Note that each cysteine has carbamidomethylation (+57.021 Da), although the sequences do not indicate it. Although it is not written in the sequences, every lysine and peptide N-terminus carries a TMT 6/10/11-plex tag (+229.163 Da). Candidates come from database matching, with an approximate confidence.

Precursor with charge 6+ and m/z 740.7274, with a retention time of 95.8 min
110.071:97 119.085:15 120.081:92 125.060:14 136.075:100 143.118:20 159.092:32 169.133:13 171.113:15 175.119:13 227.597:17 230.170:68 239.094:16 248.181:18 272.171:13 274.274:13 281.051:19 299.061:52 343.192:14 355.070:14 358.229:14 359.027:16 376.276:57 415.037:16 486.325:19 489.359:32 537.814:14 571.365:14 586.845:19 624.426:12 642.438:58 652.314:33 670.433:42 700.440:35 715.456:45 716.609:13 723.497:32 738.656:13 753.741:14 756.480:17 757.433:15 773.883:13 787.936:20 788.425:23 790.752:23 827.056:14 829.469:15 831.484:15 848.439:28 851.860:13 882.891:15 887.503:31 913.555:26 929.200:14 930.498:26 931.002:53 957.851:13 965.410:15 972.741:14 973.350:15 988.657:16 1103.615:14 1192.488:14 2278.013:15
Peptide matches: {"WKGENVATTEVADIVGLVDFVEEVNVYGVPVPGHEGR": 0.60}
Measured neutral mass: 4438.321 Da
Peak annotations:
110.071 97 immonium H
119.085 15 unassigned
120.081 92 immonium F
125.060 14 unassigned
136.075 100 immonium Y
143.118 20 unassigned
159.092 32 immonium W
169.133 13 unassigned
171.113 15 unassigned
175.119 13 y1
227.597 17 unassigned
230.170 68 intact tag
239.094 16 unassigned
248.181 18 unassigned
272.171 13 unassigned
274.274 13 unassigned
281.051 19 unassigned
299.061 52 unassigned
343.192 14 unassigned
355.070 14 unassigned
358.229 14 unassigned
359.027 16 unassigned
376.276 57 unassigned
415.037 16 unassigned
486.325 19 unassigned
489.359 32 unassigned
537.814 14 unassigned
571.365 14 unassigned
586.845 19 b6++
624.426 12 unassigned
642.438 58 unassigned
652.314 33 y6
670.433 42 unassigned
700.440 35 unassigned
715.456 45 unassigned
716.609 13 unassigned
723.497 32 unassigned
738.656 13 unassigned
753.741 14 unassigned
756.480 17 b2-NH3
757.433 15 unassigned
773.883 13 unassigned
787.936 20 b10++
788.425 23 unassigned
790.752 23 unassigned
827.056 14 unassigned
829.469 15 unassigned
831.484 15 unassigned
848.439 28 y8
851.860 13 unassigned
882.891 15 unassigned
887.503 31 unassigned
913.555 26 unassigned
929.200 14 unassigned
930.498 26 b13++
931.002 53 b13++ isotope
957.851 13 unassigned
965.410 15 unassigned
972.741 14 unassigned
973.350 15 unassigned
988.657 16 unassigned
1103.615 14 unassigned
1192.488 14 unassigned
2278.013 15 unassigned

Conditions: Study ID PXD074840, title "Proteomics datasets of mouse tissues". Sample from Mus musculus. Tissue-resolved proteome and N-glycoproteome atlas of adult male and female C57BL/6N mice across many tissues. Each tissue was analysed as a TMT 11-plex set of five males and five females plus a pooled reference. Recorded for this sample: strain: C57BL/6N; sex: male and female mixed in TMT set. Peptides were generated by digestion with trypsin. Spectra from Orbitrap Exploris 240, fragmentation method HCD.